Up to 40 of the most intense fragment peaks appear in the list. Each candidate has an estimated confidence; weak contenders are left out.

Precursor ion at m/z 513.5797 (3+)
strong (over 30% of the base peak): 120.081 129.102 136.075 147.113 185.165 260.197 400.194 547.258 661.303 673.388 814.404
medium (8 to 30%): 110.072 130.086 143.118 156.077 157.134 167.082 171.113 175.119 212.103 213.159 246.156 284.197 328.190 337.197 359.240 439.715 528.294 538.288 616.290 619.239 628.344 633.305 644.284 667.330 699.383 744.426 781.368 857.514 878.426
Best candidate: RQDFNPNEYDLK
P(correct): 99%
Mods: none | Chemical formula: C67H99N19O23 | Bonds covered: 8 of 11 | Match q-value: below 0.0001 | From protein: Tether containing UBX domain for GLUT4 (ASPSCR1, A5PK76) | Protein's organism: Bos taurus | Order taken from the database: R1-D3, Y9-D10
Fragment assignments:
120.081 → immonium F
129.102 → y1-H2O
130.086 → y1-NH3
136.075 → immonium Y
147.113 → y1
212.103 → int NP
260.197 → y2
400.194 → b3
439.715 → y7²⁺
538.288 → y4
547.258 → b4
619.239 → int PNEYD
644.284 → b5-NH3
661.303 → b5
667.330 → y5
781.368 → y6
878.426 → y7
Likely co-fragmented peptide: AVIAPSTLAGK (2+, m/z 514.31): b2 171.113, b3 284.197, y7 673.388, y8 744.426, y9 857.514

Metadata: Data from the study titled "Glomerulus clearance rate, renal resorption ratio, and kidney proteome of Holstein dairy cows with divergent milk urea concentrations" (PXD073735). The sample originates from Bos taurus. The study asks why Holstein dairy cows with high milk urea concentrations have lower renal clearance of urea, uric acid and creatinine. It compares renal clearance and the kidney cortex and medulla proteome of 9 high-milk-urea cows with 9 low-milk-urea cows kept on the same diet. The sample: strain: German Holstein; material: kidney cortex and medulla; medium: total mixed ration, 15% crude protein. The digesting enzyme was trypsin. Instrument = Q Exactive HF.